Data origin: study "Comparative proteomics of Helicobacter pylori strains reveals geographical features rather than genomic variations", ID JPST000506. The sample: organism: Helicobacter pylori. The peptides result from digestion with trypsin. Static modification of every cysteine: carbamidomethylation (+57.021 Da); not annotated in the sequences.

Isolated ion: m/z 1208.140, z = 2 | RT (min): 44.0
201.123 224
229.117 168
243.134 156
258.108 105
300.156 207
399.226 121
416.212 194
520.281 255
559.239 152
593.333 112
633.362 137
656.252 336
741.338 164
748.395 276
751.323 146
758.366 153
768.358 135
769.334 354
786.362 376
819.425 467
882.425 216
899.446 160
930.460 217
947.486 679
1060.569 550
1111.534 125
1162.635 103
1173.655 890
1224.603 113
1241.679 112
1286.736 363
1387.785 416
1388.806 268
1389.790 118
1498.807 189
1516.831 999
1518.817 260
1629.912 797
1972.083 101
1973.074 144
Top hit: TGDGIDNLLETILIQADIMELK (prob. 99%)
Modifications: none
Theoretical neutral mass: 2414.2614 Da
Measured neutral mass: 2414.265 Da
Order taken from the database: T1-I5, N7-L8, M19-K22
Fragment ions:
* 201.12 = ID-CO internal
* 229.12 = ID internal
* 243.13 = LE internal
* 300.16 = ADI internal
* 520.28 = y4
* 559.24 = b6
* 633.36 = y5
* 656.25 = b7-NH3
* 748.40 = y6
* 758.37 = a8
* 768.36 = b8-H2O
* 769.33 = b8-NH3
* 786.36 = b8
* 819.43 = y7
* 882.43 = b9-NH3
* 899.45 = b9
* 930.46 = y8-NH3
* 947.49 = y8
* 1060.57 = y9
* 1111.53 = b11-H2O
* 1173.66 = y10
* 1224.60 = b12-H2O
* 1286.74 = y11
* 1387.79 = y12
* 1498.81 = y13-H2O
* 1516.83 = y13
* 1629.91 = y14
* 1972.08 = y17
* 1973.07 = y17 13C